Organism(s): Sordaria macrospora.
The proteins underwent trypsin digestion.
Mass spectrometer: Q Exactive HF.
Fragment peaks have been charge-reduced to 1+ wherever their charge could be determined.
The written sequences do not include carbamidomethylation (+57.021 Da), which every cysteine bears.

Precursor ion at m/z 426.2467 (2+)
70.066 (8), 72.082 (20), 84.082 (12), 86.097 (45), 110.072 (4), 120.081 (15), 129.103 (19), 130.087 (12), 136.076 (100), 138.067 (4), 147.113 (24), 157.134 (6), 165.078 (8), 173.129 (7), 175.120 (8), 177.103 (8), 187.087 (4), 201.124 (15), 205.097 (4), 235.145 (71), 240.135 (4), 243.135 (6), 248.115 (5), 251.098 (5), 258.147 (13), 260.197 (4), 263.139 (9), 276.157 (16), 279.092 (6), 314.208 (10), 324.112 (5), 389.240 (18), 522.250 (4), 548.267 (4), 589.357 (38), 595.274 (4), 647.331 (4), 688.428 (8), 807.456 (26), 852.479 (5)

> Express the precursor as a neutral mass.
Neutral mass: 850.479 Da; formula: (m/z − 1.00728) × 2.

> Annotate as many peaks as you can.
72.082 imm V; 84.082 imm K-NH3; 86.097 imm L/I; 129.103 y1-H2O; 130.087 y1-NH3; 136.076 imm Y; 147.113 y1; 173.129 int(SI-CO); 201.124 int(SI); 235.145 a2; 243.135 int(LE); 258.147 y2-H2O; 263.139 b2; 276.157 y2; 314.208 int(SIL); 389.240 y3; 589.357 y5; 688.428 y6

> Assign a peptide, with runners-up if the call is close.
YVSILEK
Reliability: secure
Other possibilities: n/a

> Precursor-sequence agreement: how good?
A theoretical m/z of 426.2473 puts the error at -1.4 ppm.

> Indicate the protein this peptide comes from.
PRO11 (pro11, A0A8S8ZGG8), residues 86 to 92.

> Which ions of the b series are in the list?
b2.